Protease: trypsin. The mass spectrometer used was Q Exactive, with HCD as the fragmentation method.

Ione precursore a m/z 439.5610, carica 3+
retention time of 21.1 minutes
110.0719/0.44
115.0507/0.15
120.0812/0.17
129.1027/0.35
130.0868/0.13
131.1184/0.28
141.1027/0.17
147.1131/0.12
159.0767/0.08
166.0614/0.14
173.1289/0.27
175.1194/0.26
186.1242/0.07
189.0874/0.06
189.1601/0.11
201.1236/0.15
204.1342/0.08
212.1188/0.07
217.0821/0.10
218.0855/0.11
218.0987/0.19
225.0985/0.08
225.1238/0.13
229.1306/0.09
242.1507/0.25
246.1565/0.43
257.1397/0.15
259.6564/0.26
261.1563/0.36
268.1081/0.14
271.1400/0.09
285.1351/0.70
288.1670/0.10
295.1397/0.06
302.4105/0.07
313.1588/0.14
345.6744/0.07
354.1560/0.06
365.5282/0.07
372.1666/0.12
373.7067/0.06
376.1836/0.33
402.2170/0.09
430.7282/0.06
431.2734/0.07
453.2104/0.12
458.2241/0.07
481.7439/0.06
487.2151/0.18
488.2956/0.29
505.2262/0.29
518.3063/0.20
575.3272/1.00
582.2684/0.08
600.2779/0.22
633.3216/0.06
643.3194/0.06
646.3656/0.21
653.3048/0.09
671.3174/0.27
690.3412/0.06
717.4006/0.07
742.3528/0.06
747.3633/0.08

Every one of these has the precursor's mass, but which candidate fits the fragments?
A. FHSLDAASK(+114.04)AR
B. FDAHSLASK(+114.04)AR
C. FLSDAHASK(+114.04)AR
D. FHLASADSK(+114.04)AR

Which one? A, FHSLDAASK(+114.04)AR.

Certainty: confident
Ions assigned: y1 = 175.1194; y2 = 246.1565; y3 = 488.2956; y4 = 575.3272; y4++ = 288.1670; y5 = 646.3656; y6 = 717.4006; b2 = 285.1351; b3 = 372.1666; b5 = 600.2779; b6 = 671.3174; b7 = 742.3528; y2-NH3 = 229.1306; b3-H2O = 354.1560; b5-H2O = 582.2684; b6-H2O = 653.3048; a2 = 257.1397; a6 = 643.3194; internal AS = 159.0767; internal SL-CO = 173.1289; internal SL = 201.1236; internal HS = 225.0985; internal HSLD = 453.2104; immonium H = 110.0719; immonium F = 120.0812